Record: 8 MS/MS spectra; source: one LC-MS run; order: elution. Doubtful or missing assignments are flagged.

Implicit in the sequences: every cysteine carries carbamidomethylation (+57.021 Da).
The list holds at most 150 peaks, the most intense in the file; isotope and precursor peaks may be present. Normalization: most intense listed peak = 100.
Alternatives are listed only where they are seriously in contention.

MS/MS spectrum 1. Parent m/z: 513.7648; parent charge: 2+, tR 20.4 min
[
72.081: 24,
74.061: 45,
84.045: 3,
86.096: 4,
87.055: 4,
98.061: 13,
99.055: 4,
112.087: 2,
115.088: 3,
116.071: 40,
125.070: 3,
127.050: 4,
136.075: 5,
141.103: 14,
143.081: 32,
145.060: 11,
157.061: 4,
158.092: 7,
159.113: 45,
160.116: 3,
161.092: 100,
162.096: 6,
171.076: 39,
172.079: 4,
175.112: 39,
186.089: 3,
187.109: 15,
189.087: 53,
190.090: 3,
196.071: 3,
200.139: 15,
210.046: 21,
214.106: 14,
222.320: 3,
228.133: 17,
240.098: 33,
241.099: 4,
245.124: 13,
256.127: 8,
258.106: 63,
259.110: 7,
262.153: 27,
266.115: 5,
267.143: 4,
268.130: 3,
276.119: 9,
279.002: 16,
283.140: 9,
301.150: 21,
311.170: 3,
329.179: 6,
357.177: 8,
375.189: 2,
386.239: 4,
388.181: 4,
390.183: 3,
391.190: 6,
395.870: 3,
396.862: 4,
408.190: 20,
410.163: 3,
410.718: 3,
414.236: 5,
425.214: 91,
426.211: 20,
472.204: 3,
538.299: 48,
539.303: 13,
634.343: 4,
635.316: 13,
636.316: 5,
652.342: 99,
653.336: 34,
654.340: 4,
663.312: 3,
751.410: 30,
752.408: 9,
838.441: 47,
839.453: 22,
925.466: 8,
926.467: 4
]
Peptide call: TSSVNIYSR
Confidence: 99%
Other contenders: none close
Modifications: none; Error: +0.9 ppm
Fragment ions: 72.081 imm V; 74.061 a1; 86.096 imm L/I; 87.055 imm N; 112.087 imm R-NH3; 136.075 imm Y; 158.092 y1-NH3; 159.113 SV-CO internal; 160.116 SV-CO internal 13C; 161.092 a2; 162.096 a2 13C; 171.076 b2-H2O; 172.079 b2-H2O 13C; 187.109 SV internal; 189.087 b2; 190.090 b2 13C; 200.139 NI-CO internal; 228.133 NI internal; 245.124 y2-NH3; 258.106 b3-H2O; 259.110 b3-H2O 13C; 262.153 y2; 276.119 b3; 283.140 SVN-H2O internal; 301.150 SVN internal; 357.177 b4-H2O; 375.189 b4; 388.181 SSVN internal; 408.190 y3-NH3; 410.718 y7-H2O++; 414.236 SVNI internal; 425.214 y3; 472.204 b5-NH3; 538.299 y4; 539.303 y4 13C; 635.316 y5-NH3; 636.316 y5-NH3 13C; 652.342 y5; 751.410 y6; 752.408 y6 13C; 838.441 y7; 925.466 y8; 926.467 y8 13C

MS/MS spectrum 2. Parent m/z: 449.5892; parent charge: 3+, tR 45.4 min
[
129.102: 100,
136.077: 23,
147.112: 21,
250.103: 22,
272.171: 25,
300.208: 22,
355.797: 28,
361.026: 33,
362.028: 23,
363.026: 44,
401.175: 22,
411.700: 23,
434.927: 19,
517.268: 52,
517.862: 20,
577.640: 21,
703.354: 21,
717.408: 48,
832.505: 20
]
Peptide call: KSSDVIAELKEK
Confidence: 90%
Other contenders: none close
Modifications: none; Error: +0.4 ppm
Fragment ions: 129.102 y1-H2O; 147.112 y1; 517.268 b5; 717.408 y6

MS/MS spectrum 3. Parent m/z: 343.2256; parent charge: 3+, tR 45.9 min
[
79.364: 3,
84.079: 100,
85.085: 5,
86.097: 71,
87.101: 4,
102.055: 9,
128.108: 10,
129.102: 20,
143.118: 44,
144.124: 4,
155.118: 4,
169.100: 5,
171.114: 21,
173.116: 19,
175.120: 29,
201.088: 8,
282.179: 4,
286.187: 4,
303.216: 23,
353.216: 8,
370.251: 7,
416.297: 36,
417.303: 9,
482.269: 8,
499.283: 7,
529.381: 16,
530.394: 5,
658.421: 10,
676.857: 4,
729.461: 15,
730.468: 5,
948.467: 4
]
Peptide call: KGIAEILKR
Confidence: 99%
Other contenders: none close
Modifications: none; Error: +0.0 ppm
Fragment ions: 86.097 imm L/I; 87.101 imm L/I 13C; 102.055 imm E; 143.118 GI-CO internal; 169.100 b2-NH3; 171.114 GI internal; 175.120 y1; 201.088 AE internal; 282.179 b3-NH3; 286.187 y2-NH3; 303.216 y2; 353.216 b4-NH3; 370.251 b4; 416.297 y3; 417.303 y3 13C; 482.269 b5-NH3; 499.283 b5; 529.381 y4; 658.421 y5; 729.461 y6; 730.468 y6 13C

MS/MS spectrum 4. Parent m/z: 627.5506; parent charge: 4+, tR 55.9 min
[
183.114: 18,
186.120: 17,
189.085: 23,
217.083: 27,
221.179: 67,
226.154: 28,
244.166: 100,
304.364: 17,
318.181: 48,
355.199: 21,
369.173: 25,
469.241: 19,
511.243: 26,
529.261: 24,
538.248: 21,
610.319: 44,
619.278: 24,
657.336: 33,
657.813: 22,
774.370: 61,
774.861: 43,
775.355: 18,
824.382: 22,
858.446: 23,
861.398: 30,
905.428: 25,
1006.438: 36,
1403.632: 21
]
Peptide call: FGLIDGEEVSEQDTENKKDEPK
Confidence: 60%
Other contenders: none close
Fragment ions: 226.154 y2-H2O; 244.166 y2; 318.181 b3; 355.199 y3-H2O; 657.813 y11-NH3++; 774.370 y13++; 861.398 b8

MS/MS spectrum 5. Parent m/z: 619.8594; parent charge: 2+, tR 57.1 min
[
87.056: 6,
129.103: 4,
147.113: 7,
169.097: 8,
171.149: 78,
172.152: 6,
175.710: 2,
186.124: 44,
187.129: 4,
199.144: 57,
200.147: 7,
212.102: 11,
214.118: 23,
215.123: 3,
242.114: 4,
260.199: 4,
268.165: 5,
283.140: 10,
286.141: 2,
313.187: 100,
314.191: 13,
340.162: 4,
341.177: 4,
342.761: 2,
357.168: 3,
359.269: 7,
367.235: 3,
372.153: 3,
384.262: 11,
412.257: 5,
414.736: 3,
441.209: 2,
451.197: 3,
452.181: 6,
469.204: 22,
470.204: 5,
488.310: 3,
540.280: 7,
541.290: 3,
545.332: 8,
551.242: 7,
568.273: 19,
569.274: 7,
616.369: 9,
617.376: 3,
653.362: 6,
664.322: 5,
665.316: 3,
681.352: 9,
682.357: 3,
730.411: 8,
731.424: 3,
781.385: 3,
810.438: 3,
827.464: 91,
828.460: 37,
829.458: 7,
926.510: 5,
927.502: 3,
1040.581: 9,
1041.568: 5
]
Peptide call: VVNVPNAGEVLK
Confidence: 99%
Other contenders: none close
Modifications: none; Error: +1.0 ppm
Fragment ions: 87.056 imm N; 129.103 y1-H2O; 147.113 y1; 171.149 a2; 172.152 a2 13C; 186.124 VN-CO internal; 187.129 VN-CO internal 13C; 199.144 b2; 200.147 b2 13C; 212.102 PN internal; 214.118 VN internal; 215.123 VN internal 13C; 260.199 y2; 283.140 PNA internal; 286.141 GEV internal; 313.187 b3; 314.191 b3 13C; 340.162 PNAG internal; 359.269 y3; 372.153 NAGE internal; 384.262 a4; 412.257 b4; 469.204 PNAGE internal; 470.204 PNAGE internal 13C; 488.310 y4; 545.332 y5; 568.273 PNAGEV internal; 569.274 PNAGEV internal 13C; 616.369 y6; 617.376 y6 13C; 730.411 y7; 810.438 y8-NH3; 827.464 y8; 1040.581 y10

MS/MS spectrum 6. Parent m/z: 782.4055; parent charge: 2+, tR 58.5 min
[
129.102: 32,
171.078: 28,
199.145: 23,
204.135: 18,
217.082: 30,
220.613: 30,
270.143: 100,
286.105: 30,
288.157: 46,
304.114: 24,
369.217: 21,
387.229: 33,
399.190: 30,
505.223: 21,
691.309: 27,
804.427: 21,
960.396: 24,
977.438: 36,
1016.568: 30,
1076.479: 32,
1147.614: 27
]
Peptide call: TDSIMVLNVGGSDKK
Confidence: 90%
Other contenders: none close
Modifications: none; Error: -0.6 ppm
Fragment ions: 129.102 y1-H2O; 217.082 b2; 286.105 b3-H2O; 304.114 b3; 399.190 b4-H2O; 804.427 y8; 1016.568 y10; 1147.614 y11
Likely also present: TSVVVVGTQWGDEGK, charge 2, m/z 781.40; its peaks: 204.135 y2; 288.157 b3; 505.223 y5; 691.309 y6; 977.438 y9

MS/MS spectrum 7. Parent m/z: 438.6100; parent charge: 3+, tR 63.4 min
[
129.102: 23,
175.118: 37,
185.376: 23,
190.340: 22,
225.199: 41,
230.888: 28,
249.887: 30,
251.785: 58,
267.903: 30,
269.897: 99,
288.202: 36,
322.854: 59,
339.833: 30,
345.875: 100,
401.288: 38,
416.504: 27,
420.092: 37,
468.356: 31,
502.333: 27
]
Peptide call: KLILATGDTLIR
Confidence: 90%
Other contenders: none close
Modifications: none; Error: +0.3 ppm
Fragment ions: 175.118 y1; 288.202 y2; 401.288 y3; 468.356 b4; 502.333 y4

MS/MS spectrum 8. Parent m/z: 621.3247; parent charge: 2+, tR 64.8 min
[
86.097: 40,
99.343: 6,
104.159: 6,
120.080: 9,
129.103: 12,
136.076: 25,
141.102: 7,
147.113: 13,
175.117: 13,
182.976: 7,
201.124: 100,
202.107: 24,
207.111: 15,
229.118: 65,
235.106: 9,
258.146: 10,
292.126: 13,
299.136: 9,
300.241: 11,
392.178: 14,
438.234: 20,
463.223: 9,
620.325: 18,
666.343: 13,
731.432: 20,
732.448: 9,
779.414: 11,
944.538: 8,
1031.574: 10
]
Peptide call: DLAYIDIYQK
Confidence: 50%
Other contenders: DLAYLDIYQK - 50%
Mass alone cannot separate the I and L versions.
Fragment ions (best match): 86.097 imm L/I; 129.103 y1-H2O; 136.076 imm Y; 147.113 y1; 201.124 a2; 207.111 AY-CO internal; 229.118 b2; 235.106 AY internal; 258.146 y2-NH3; 438.234 y3; 463.223 b4; 666.343 y5

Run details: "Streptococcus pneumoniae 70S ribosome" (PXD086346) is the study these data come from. Biological source: Streptococcus pneumoniae TIGR4. The study checks for ribosomal protein bL27 and its N-terminal processing in purified 70S ribosomes of Streptococcus pneumoniae. Ribosomes from wild-type TIGR4 are compared with those from a TIGR4 mutant lacking the Prp protease, one run each. Recorded for this sample: strain: TIGR4; material: purified 70S ribosome; genotype: wild type; extract: in-gel trypsin digest, three gel slices. Proteins were digested with trypsin. Analysis was carried out on Q Exactive HF.